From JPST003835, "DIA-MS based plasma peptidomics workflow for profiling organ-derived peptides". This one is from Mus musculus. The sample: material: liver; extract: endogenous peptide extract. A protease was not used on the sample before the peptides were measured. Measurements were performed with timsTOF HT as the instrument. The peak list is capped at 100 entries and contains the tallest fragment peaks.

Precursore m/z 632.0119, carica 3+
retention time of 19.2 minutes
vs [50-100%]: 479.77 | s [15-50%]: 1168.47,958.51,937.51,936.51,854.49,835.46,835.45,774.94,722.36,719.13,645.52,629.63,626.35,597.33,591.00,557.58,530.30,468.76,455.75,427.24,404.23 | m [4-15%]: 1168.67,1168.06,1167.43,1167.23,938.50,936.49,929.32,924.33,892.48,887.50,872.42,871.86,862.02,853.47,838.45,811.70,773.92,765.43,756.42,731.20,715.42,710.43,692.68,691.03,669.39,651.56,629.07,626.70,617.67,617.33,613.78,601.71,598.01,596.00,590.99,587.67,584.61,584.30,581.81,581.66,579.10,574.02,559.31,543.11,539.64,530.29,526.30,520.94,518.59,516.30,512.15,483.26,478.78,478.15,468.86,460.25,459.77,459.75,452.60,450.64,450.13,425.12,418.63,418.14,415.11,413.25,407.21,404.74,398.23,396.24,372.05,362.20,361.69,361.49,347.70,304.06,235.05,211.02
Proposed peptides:
1. (ac)-AHRFPALTPEQKKELS, 90%
Chemical formula: C85H136N24O25
Error: +1.6 ppm
Matched intensity: 31%
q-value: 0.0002
Species: Mus musculus
Observed mass: 1893.014 Da
Annotation: {"b6^2": 361.69, "b3": 407.21, "b8-18^2": 459.75, "b8-17^2": 460.25, "b8^2": 468.76, "y8^2": 479.77, "int. PEQK": 483.26, "y9^2": 530.29, "b10^2": 581.81, "parent-17^3": 626.35, "b6": 722.36, "b13-17^2": 765.43, "b13^2": 773.92, "b7": 835.46, "b14^2": 838.45, "b8": 936.51, "b8+i": 937.51, "y8": 958.51}